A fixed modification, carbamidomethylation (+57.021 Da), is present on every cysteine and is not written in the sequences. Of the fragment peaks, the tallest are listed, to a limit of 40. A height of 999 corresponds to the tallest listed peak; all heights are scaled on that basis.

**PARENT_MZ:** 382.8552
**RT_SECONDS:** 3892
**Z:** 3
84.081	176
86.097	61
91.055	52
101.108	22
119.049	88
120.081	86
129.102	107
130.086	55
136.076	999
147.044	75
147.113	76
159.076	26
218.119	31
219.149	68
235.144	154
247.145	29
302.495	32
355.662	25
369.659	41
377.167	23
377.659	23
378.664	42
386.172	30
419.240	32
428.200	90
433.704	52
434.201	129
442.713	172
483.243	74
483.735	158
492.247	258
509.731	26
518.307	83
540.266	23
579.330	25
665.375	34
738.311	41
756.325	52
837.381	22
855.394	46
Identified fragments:
y1 +K 147.113
y6^2 386.172
y7^2 +L 442.713
y8^2 +V 492.247
y1-18 129.102
y1-17 130.086
y6-18^2 377.167
y6-17^2 377.659
y7-18^2 433.704
y7-17^2 434.201
y8-18^2 483.243
y8-17^2 483.735
a2 235.144
imm. K-17 84.081
imm. L/I 86.097
imm. K 101.108
imm. F 120.081
imm. Y 136.076
Best hit: YVLPNFEVK with a calcium ion in place of two protons (+37.947 Da) (unlocalised) (0.90)
Neutral mass: 1145.544 Da

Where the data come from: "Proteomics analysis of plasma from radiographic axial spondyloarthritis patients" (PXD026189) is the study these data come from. Taxonomy: Homo sapiens. Conditions of this sample: material: depleted plasma; treatment: adalimumab; clinical group: axial spondyloarthritis, non-responder. Digestion protease: trypsin. The mass spectrometer was Q Exactive HF.